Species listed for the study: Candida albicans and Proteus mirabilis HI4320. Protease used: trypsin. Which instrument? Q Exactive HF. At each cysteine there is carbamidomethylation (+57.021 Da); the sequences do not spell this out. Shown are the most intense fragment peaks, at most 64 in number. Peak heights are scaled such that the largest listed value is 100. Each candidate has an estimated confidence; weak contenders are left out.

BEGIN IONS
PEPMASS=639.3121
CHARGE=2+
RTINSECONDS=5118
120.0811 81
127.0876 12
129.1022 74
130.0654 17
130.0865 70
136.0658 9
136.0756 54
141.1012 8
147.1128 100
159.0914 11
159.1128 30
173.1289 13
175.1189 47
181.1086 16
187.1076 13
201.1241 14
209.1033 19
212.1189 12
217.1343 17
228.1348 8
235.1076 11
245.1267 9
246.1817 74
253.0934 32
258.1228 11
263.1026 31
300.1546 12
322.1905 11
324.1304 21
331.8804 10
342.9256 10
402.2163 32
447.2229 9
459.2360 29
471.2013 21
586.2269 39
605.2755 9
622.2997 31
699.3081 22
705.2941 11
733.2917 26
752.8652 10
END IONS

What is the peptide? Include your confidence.
FDAHDFIADVK [99%]

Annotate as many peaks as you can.
m/z 120.0811: Imm-F
m/z 129.1022: y1-H2O
m/z 130.0865: y1-NH3
m/z 147.1128: y1
m/z 181.1086: AH-CO internal
m/z 209.1033: AH internal
m/z 235.1076: a2
m/z 246.1817: y2
m/z 253.0934: HD internal
m/z 263.1026: b2
m/z 300.1546: IAD internal
m/z 324.1304: DAH internal
m/z 447.2229: DFIA internal
m/z 471.2013: b4
m/z 586.2269: b5
m/z 733.2917: b6